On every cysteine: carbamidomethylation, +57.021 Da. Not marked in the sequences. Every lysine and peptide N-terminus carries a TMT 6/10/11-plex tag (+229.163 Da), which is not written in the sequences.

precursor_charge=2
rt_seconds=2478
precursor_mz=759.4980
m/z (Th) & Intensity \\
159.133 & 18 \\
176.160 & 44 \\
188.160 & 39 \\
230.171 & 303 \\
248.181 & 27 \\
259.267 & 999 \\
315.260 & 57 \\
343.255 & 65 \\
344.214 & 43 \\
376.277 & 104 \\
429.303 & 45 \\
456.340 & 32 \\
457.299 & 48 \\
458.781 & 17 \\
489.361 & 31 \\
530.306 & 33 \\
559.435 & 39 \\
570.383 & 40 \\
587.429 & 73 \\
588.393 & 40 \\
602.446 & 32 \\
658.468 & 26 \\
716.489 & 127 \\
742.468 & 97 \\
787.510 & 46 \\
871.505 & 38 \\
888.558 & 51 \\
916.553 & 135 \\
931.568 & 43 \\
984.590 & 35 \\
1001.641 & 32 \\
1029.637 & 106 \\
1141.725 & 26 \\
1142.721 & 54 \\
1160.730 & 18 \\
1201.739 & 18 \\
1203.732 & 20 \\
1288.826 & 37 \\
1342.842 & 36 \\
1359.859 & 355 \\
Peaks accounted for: 230.171 is whole tag | 376.277 is y1+ | 458.781 is b4++ | 489.361 is y2+ | 559.435 is a1+ | 587.429 is b1+ | 602.446 is y3+ | 658.468 is b2+ | 787.510 is b3+ | 888.558 is a4+ | 916.553 is b4+ | 931.568 is y6+ | 1001.641 is a5+ | 1029.637 is b5+ | 1142.721 is b6+
Best hit: KAEELIK (good, 95%)
PTMs: only the fixed ones | Chemical formula: C61[13C]12H127N12[15N]3O18 | Error: +1.1 ppm | Matched intensity: 32% | Cleavages seen: 6 of 6 | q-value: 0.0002 | From protein: Ribosomal large subunit pseudouridine synthase B (rluB, P35159) | Location: 18-24 | Protein's organism: Bacillus subtilis | Precursor neutral mass: 1516.981 Da

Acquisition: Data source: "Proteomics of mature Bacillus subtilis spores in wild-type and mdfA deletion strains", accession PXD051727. The sample under study is from Bacillus subtilis PY79. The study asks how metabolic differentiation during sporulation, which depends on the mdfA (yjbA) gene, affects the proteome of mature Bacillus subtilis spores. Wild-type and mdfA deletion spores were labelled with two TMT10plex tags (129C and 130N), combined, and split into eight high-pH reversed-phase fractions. Experimental condition: strain: PY79; material: mature spores; extract: high pH reversed-phase peptide fraction; fraction: 4. Peptides were produced with trypsin as the protease. Data acquired on Orbitrap Fusion.